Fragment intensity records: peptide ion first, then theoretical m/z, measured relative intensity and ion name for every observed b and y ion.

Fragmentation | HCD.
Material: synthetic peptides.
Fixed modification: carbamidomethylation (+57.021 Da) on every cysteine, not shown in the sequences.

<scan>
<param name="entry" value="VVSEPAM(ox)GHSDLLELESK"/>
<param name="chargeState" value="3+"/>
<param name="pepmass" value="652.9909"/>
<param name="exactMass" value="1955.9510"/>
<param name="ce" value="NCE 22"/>
<productMz>199.144 234.145 286.176 415.219 771.877 836.398 879.914 929.449</productMz>
<RelativeIntensity>31 2 3 3 30 4 100 5</RelativeIntensity>
<assignment>"b2" "y2" "b3" "b4" "y14^2" "y15^2" "y16^2" "y17^2"</assignment>
</scan>

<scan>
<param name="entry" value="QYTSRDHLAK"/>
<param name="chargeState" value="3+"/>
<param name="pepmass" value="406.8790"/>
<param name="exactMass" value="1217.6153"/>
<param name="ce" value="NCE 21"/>
<productMz>147.113 218.150 234.650 292.129 331.234 370.214 413.730 464.254 468.293 501.244 536.762 545.786</productMz>
<RelativeIntensity>30 17 6 4 11 3 29 100 6 4 25 57</RelativeIntensity>
<assignment>"y1" "y2" "y4^2" "b2" "y3" "y6^2" "y7^2" "y8^2" "y4" "b8^2" "b9^2" "y9^2"</assignment>
</scan>

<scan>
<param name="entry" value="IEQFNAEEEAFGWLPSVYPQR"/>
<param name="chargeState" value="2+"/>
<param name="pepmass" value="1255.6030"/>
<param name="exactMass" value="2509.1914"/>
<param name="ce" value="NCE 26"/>
<productMz>175.119 371.193 400.230 518.261 563.294 632.304 662.362 703.341 749.394 832.384 846.447 959.531 961.426 1090.469 1145.610 1161.506 1202.632 1308.574 1349.700 1365.596 1420.737 1549.780 1551.675 1664.759 1678.822</productMz>
<RelativeIntensity>3 6 38 4 38 2 2 6 3 4 100 40 4 6 7 8 28 8 11 4 7 2 6 6 1</RelativeIntensity>
<assignment>"y1" "b3" "y3" "b4" "y4" "b5" "y5" "b6" "y6" "b7" "y7" "y8" "b8" "b9" "y9" "b10" "y10" "b11" "y11" "b12" "y12" "y13" "b13" "b14" "y14"</assignment>
</scan>

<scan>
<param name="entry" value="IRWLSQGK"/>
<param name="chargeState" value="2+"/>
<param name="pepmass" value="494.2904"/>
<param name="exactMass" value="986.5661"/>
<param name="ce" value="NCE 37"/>
<productMz>147.113 204.134 270.192 285.182 328.698 332.193 419.225 421.238 437.748 456.272 532.309 569.356 656.388 718.388 784.446 841.468 874.489</productMz>
<RelativeIntensity>80 100 47 2 9 9 37 3 9 35 7 67 73 22 61 41 12</RelativeIntensity>
<assignment>"y1" "y2" "b2" "b4^2" "b5^2" "y3" "y4" "b7^2" "y7^2" "b3" "y5" "b4" "b5" "y6" "b6" "b7" "y7"</assignment>
</scan>

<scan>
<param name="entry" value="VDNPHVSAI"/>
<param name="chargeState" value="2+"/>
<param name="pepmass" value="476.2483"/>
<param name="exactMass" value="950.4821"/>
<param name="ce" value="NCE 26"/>
<productMz>132.102 203.139 215.103 329.146 526.298 563.257 623.351 662.326 737.394 749.358 820.395 852.421</productMz>
<RelativeIntensity>73 14 61 13 35 24 52 16 42 21 25 100</RelativeIntensity>
<assignment>"y1" "y2" "b2" "b3" "y5" "b5" "y6" "b6" "y7" "b7" "b8" "y8"</assignment>
</scan>

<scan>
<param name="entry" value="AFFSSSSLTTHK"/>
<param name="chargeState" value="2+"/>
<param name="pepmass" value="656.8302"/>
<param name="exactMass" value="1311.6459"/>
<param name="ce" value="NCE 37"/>
<productMz>147.113 219.113 284.172 366.181 385.219 387.211 430.727 453.213 474.243 486.267 547.777 599.351 621.312 686.383 773.415 860.447 947.479 1094.548</productMz>
<RelativeIntensity>9 100 53 9 36 2 5 2 8 34 6 15 1 30 37 62 100 54</RelativeIntensity>
<assignment>"y1" "b2" "y2" "b3" "y3" "y7^2" "y8^2" "b4" "y9^2" "y4" "y10^2" "y5" "y11^2" "y6" "y7" "y8" "y9" "y10"</assignment>
</scan>

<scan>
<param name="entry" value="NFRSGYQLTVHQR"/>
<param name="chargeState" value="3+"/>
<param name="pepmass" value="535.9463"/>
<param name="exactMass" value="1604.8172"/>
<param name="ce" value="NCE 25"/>
<productMz>175.119 220.622 262.119 270.156 303.178 320.680 363.172 377.222 418.220 427.201 440.236 483.743 505.252 534.267 539.305 562.273 594.810 640.353 652.331 672.860 716.360 725.337 746.394 753.437 853.395 881.495 966.479 1067.527 1166.595</productMz>
<RelativeIntensity>14 14 3 14 17 26 5 17 3 42 71 21 2 26 56 6 3 100 14 9 5 30 5 42 58 3 17 8 5</RelativeIntensity>
<assignment>"y1" "y3^2" "b2" "y4^2" "y2" "y5^2" "b6^2" "y6^2" "b3" "b7^2" "y3" "b8^2" "b4" "b9^2" "y4" "b5" "y10^2" "y5" "b11^2" "y11^2" "b12^2" "b6" "y12^2" "y6" "b7" "y7" "b8" "b9" "b10"</assignment>
</scan>